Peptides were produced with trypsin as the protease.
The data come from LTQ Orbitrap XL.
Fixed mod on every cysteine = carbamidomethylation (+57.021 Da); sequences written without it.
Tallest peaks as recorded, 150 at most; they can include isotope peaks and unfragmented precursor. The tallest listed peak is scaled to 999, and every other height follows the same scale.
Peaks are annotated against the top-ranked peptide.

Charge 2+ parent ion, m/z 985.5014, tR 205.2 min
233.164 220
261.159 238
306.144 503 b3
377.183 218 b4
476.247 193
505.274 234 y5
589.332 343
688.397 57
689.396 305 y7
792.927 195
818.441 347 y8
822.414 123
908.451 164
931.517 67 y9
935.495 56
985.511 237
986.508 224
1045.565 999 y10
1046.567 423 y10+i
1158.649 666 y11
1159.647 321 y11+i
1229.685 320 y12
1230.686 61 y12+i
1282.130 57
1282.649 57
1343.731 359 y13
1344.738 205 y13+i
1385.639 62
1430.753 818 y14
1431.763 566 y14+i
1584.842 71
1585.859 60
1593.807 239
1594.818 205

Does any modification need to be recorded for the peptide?
No reportable modification.

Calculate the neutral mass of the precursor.
Subtract 1.00728 from the m/z and multiply the result by 2: 1968.988 Da.

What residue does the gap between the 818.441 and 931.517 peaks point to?
The distance between the peaks is 113.076, which fits the residue mass of leucine or isoleucine (L/I), 113.084.

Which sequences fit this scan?
TGFAYSNAINLEALTSAAR
Probability: 99%

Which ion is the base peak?
m/z 1045.565 corresponds to y10, i.e. the last 10 residues (NLEALTSAAR), charge 1+.

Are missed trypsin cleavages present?
Missed sites: 0.